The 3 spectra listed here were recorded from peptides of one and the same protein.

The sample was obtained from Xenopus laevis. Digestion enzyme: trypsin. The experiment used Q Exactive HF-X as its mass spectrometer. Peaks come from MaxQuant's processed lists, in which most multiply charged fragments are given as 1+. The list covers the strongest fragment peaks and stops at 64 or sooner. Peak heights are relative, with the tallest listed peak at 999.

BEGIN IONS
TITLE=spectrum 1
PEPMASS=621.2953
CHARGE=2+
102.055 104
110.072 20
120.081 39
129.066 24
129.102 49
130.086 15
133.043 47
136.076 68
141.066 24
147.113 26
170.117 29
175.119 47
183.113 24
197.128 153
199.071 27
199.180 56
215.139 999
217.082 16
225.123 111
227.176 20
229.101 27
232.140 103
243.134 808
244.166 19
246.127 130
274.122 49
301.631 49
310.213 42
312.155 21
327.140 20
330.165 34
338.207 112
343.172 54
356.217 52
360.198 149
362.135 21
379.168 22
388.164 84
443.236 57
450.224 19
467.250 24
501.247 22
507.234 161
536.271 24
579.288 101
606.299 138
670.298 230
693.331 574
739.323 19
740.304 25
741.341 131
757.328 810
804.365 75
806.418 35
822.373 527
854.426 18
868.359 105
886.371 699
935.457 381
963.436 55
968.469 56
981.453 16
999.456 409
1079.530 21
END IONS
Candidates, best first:
1) ELLESYM(+15.99)QGR [high, 99%]
Fragment annotation: [(175.119, "y1"), (232.140, "y2"), (360.198, "y3"), (507.234, "y4"), (670.298, "y5"), (757.328, "y6"), (379.168, "y6(2+)"), (886.371, "y7"), (999.456, "y8"), (243.134, "b2"), (356.217, "b3"), (343.172, "y3-NH3"), (443.236, "y4-CH4SO"), (606.299, "y5-CH4SO"), (327.140, "y5-NH3(2+)"), (693.331, "y6-CH4SO"), (739.323, "y6-H2O"), (740.304, "y6-NH3"), (822.373, "y7-CH4SO"), (868.359, "y7-H2O"), (935.457, "y8-CH4SO"), (981.453, "y8-H2O"), (225.123, "b2-H2O"), (338.207, "b3-H2O"), (467.250, "b4-H2O"), (102.055, "a1"), (215.139, "a2"), (199.071, "ES-H2O internal"), (199.180, "LL-CO internal"), (217.082, "ES internal"), (227.176, "LL internal"), (312.155, "LES-H2O internal"), (330.165, "LES internal"), (136.076, "imm(Y)")]

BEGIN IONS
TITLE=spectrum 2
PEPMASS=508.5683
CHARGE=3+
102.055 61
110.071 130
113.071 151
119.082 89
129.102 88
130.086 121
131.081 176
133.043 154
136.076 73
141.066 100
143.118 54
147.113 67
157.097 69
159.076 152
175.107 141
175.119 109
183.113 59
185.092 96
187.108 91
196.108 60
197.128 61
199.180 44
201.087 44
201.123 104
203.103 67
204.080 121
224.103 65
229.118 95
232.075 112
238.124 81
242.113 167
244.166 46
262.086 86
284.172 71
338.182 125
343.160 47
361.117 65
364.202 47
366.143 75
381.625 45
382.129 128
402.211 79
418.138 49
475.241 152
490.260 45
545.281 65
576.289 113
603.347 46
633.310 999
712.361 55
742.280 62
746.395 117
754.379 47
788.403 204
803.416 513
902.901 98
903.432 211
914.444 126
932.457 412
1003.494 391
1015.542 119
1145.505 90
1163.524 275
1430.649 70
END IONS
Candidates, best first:
1) GTTTC(+57.02)AEGIGTHYR [high, 99%]
Fragment annotation: [(175.119, "y1"), (338.182, "y2"), (475.241, "y3"), (238.124, "y3(2+)"), (576.289, "y4"), (633.310, "y5"), (746.395, "y6"), (803.416, "y7"), (402.211, "y7(2+)"), (932.457, "y8"), (1003.494, "y9"), (1163.524, "y10"), (159.076, "b2"), (914.444, "y8-H2O"), (1145.505, "y10-H2O"), (141.066, "b2-H2O"), (242.113, "b3-H2O"), (343.160, "b4-H2O"), (131.081, "a2"), (175.107, "TT-CO internal"), (185.092, "TT-H2O internal"), (201.087, "AE internal"), (203.103, "TT internal"), (204.080, "C(+57.02)A-CO internal"), (232.075, "C(+57.02)A internal"), (262.086, "TC(+57.02) internal"), (361.117, "C(+57.02)AE internal"), (418.138, "C(+57.02)AEG internal"), (102.055, "imm(E)"), (110.071, "imm(H)"), (133.043, "imm(C(cam))"), (136.076, "imm(Y)")]

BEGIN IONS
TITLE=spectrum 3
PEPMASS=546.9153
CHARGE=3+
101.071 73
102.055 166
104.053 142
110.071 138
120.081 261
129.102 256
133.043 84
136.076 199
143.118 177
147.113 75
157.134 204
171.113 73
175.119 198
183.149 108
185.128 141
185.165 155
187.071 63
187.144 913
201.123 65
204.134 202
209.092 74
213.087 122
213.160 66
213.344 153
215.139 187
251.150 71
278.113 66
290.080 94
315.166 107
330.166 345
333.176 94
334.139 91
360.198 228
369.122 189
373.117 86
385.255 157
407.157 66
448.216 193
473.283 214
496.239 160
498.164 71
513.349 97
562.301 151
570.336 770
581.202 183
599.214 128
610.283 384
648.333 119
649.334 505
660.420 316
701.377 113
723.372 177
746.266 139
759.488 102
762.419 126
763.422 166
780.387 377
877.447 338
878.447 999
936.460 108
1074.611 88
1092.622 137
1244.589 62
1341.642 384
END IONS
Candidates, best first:
1) EPC(+57.02)ETELGLNYEGK [high, 99%]
Fragment annotation: [(147.113, "y1"), (204.134, "y2"), (333.176, "y3"), (496.239, "y4"), (610.283, "y5"), (723.372, "y6"), (780.387, "y7"), (746.266, "b6"), (129.102, "y1-H2O"), (315.166, "y3-H2O"), (209.092, "b2-H2O"), (369.122, "b3-H2O"), (498.164, "b4-H2O"), (599.214, "b5-H2O"), (102.055, "a1"), (407.157, "NYE internal"), (448.216, "GLNY internal"), (133.043, "imm(C(cam))"), (136.076, "imm(Y)")]

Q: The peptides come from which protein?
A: Prothrombin (f2.S, Q6DFJ5).

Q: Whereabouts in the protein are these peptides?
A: GTTTCAEGIGTHYR (104-117), EPCETELGLNYEGK (205-218), ELLESYMQGR (339-348).

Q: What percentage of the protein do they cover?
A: They cover 6% of the protein, 38 of its 607 residues.